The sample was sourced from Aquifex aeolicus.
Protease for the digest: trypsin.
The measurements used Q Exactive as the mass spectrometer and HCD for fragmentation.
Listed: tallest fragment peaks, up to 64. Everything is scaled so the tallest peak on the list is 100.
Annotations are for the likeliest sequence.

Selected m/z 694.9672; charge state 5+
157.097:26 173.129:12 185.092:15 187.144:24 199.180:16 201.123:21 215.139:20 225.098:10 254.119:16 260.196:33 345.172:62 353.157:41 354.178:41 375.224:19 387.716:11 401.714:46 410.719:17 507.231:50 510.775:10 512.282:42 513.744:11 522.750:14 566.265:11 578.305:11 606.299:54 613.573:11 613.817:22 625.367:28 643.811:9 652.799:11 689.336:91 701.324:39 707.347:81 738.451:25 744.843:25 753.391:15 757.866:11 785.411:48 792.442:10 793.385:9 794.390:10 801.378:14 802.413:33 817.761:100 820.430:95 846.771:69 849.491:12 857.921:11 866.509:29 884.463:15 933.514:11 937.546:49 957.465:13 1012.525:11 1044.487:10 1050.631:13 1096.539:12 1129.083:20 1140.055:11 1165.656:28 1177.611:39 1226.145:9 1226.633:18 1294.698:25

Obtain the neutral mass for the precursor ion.
First m/z − 1.00728, then × 5: 3469.800 Da.

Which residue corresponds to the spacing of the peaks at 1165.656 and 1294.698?
Taking the difference yields 129.042, in agreement with glutamate (E), residue mass 129.043.

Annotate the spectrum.
260.196 [y2], 375.224 [y3], 512.282 [y4], 625.367 [y5], 738.451 [y6], 866.509 [y7], 937.546 [y8], 1050.631 [y9], 1165.656 [y10], 1294.698 [y11], 1129.083 [y19++], 1177.611 [y20++], 785.411 [y20+++], 1226.145 [y21++], 817.761 [y21+++], 846.771 [y22+++], 884.463 [y23+++], 225.098 [b2], 353.157 [b3], 507.231 [b5], 254.119 [b5++], 606.299 [b6], 707.347 [b7], 354.178 [b7++], 820.430 [b8], 410.719 [b8++], 933.514 [b9], 510.775 [b10++], 689.336 [b7-H2O], 345.172 [b7-H2O++], 802.413 [b8-H2O], 401.714 [b8-H2O++], 578.305 [a6], 157.097 [int GV], 173.129 [int VT-CO], 185.092 [int SP], 187.144 [int TL-CO], 201.123 [int VT], 215.139 [int TL]

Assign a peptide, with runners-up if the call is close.
HSQPGVTLISPPPHHDIYSIEDLAQLIHDLK
Chance of being right: 0.99

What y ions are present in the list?
y2, y3, y4, y5, y6, y7, y8, y9, y10, y11, y19, y20, y21, y22 and y23.

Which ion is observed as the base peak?
m/z 817.761 is y21+++: the last 21 residues (PPPHHDIYSIEDLAQLIHDLK), charge 3+.

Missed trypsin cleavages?
The peptide contains none.